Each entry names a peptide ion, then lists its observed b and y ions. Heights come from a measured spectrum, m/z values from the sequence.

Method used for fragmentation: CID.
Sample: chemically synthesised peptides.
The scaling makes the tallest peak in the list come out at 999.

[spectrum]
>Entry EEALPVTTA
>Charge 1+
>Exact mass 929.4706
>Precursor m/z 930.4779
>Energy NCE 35
m/e	Relative	assignment
259.092	1	b2
292.150	20	y3
330.130	15	b3
391.219	4	y4
443.214	36	b4
488.271	999	y5
540.266	15	b5
601.356	105	y6
639.335	228	b6
672.393	44	y7
740.383	225	b7
801.435	2	y8
841.430	365	b8

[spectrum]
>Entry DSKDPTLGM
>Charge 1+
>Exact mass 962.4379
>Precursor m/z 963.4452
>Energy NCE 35
m/e	Relative	assignment
320.164	24	y3
331.161	39	b3
421.212	16	y4
446.188	195	b4
518.264	589	y5
543.241	19	b5
633.291	151	y6
644.289	63	b6
757.373	999	b7
761.386	149	y7
814.394	300	b8
848.418	490	y8

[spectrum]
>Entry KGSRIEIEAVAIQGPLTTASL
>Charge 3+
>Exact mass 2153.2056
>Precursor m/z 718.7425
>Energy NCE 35
m/e	Relative	assignment
215.132	15	b4²⁺
219.134	65	y2
273.156	9	b3
290.171	12	y3
336.195	17	b6²⁺
391.219	26	y4
429.257	35	b4
457.259	73	b8²⁺
492.266	93	y5
492.777	93	b9²⁺
542.311	554	b10²⁺
542.341	554	b5
577.830	337	b11²⁺
605.350	207	y6
634.372	661	b12²⁺
671.383	77	b6
698.401	942	b13²⁺
702.403	269	y7
726.912	89	b14²⁺
759.425	211	y8
775.438	47	b15²⁺
784.468	44	b7
831.981	341	b16²⁺
882.504	303	b17²⁺
887.483	224	y9
913.510	92	b8
933.028	164	b18²⁺
941.536	53	y18²⁺
968.547	999	b19²⁺
984.547	91	b9
985.052	91	y19²⁺
1000.567	99	y10
1012.063	564	b20²⁺
1013.563	304	y20²⁺
1071.604	153	y11
1083.616	16	b10
1154.653	17	b11
1170.673	17	y12
1241.710	12	y13
1267.737	8	b12
1452.817	2	b14
1612.879	2	y16

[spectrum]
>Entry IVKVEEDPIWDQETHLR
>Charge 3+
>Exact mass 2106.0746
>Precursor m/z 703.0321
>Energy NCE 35
m/e	Relative	assignment
213.135	22	y3²⁺
213.160	22	b2
263.658	5	y4²⁺
285.186	3	b5²⁺
288.203	65	y2
328.180	9	y5²⁺
341.255	52	b3
349.708	5	b6²⁺
392.209	27	y6²⁺
407.221	10	b7²⁺
425.262	67	y3
440.323	156	b4
449.723	30	y7²⁺
455.748	39	b8²⁺
526.310	108	y4
542.762	130	y8²⁺
569.366	68	b5
599.304	16	y9²⁺
605.329	46	b10²⁺
647.831	793	y10²⁺
655.352	80	y5
662.843	11	b11²⁺
698.408	4	b6
769.865	202	y12²⁺
783.411	135	y6
791.393	34	b13²⁺
813.435	230	b7
834.387	530	y13²⁺
841.917	8	b14²⁺
883.921	999	y14²⁺
898.438	165	y7
910.447	62	b15²⁺
910.488	62	b8
947.968	682	y15²⁺
966.989	50	b16²⁺
997.503	53	y16²⁺
1023.572	149	b9
1084.517	166	y8
1209.651	9	b10
1294.654	52	y10
1324.678	27	b11
1409.681	4	y11
1452.737	5	b12
1581.780	2	b13
1682.827	2	b14